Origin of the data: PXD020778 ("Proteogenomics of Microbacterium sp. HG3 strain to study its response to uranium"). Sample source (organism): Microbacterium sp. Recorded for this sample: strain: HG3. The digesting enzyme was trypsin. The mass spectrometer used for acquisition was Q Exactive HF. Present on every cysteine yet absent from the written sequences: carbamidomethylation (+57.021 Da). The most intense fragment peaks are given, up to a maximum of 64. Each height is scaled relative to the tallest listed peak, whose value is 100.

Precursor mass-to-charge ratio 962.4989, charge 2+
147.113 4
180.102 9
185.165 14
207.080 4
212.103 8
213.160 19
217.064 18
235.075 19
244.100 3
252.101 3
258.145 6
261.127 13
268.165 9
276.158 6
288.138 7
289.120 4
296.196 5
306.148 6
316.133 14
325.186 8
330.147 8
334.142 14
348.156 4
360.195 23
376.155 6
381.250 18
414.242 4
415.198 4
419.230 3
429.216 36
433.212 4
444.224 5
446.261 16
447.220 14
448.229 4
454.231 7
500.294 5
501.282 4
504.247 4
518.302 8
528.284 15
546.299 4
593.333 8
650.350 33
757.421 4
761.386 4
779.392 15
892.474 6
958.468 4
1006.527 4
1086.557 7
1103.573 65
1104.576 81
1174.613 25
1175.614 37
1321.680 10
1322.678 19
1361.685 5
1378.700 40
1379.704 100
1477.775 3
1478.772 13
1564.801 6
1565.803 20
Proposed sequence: VLM(+15.99)SVGFAPNIEGFGLEK - 99%
Modifications: oxidation on M3 | Elemental formula: C88H138N20O26S | Mass error: +1.1 ppm | Intensity explained: 64% | Backbone bonds with an ion: 15 of 17
Matched peaks: 147.113 [y1], 185.165 [a2], 207.080 [M(+15.99)S-CO internal], 212.103 [PN internal], 213.160 [b2], 217.064 [M(+15.99)S-H2O internal], 235.075 [M(+15.99)S internal], 258.145 [y2-H2O], 261.127 [LM(+15.99) internal], 276.158 [y2], 296.196 [b3-CH4SO], 316.133 [M(+15.99)SV-H2O internal], 325.186 [PNI internal], 334.142 [M(+15.99)SV internal], 360.195 [b3], 429.216 [b4-H2O], 446.261 [y4], 454.231 [PNIE internal], 518.302 [a5], 528.284 [b5-H2O], 546.299 [b5], 593.333 [y5], 650.350 [y6], 757.421 [b8-CH4SO], 761.386 [y7-H2O], 779.392 [y7], 892.474 [y8], 1006.527 [y9], 1086.557 [y10-NH3], 1103.573 [y10], 1104.576 [y10+i], 1174.613 [y11], 1321.680 [y12], 1361.685 [y13-NH3], 1378.700 [y13], 1477.775 [y14], 1564.801 [y15]